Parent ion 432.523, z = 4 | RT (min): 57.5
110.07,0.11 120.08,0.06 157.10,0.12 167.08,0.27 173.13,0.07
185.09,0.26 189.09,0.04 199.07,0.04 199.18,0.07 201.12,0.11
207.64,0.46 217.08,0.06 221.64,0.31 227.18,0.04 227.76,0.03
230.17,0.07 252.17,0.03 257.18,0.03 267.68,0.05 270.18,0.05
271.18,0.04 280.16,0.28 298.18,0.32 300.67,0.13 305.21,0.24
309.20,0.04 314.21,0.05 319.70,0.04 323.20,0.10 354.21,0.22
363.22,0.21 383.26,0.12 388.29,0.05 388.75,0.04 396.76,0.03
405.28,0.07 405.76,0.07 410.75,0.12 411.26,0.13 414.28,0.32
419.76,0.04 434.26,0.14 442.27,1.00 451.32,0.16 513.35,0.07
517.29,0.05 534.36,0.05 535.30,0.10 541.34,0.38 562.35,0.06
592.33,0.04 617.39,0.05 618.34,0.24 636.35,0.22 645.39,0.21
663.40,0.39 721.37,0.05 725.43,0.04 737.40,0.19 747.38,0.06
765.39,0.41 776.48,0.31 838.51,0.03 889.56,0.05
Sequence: (tmtpro)-HVPSLILET(-h2o)K(tmtpro), 90%
Source protein: Acetoacetyl-CoA synthetase (AACS, Q86V21)
Organism: Homo sapiens
Annotation:
ion	m/z
b1	442.27
y3	663.40
b2	541.34
a1	414.28
internal PSL	298.18
y4	776.48
b1 2+	221.64
internal PSL-H2O	280.16
internal PS-H2O	167.08
internal PS	185.09
intact tag	305.21
b4-H2O 2+	354.21
b4 2+	363.22
y3-H2O	645.39
y1	451.32
internal PSLI	411.26
internal PS-CO	157.10
b5-H2O 2+	410.75
internal SL	201.12
Imm-H	110.07
y3-H2O 2+	323.20
internal LI-CO	199.18
internal SL-CO	173.13
a2	513.35
y5	889.56
internal SLI	314.21
y2 2+	267.68
y2	534.36
b5 2+	419.76
internal LI	227.18
y4 2+	388.75
b4	725.43
b3 2+	319.70
b2 2+	271.18
b5	838.51

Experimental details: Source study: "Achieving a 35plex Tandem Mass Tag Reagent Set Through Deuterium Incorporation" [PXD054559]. The sample was taken from Homo sapiens. Sample details: material: cells. Digestion protease: trypsin. Method used for fragmentation: HCD.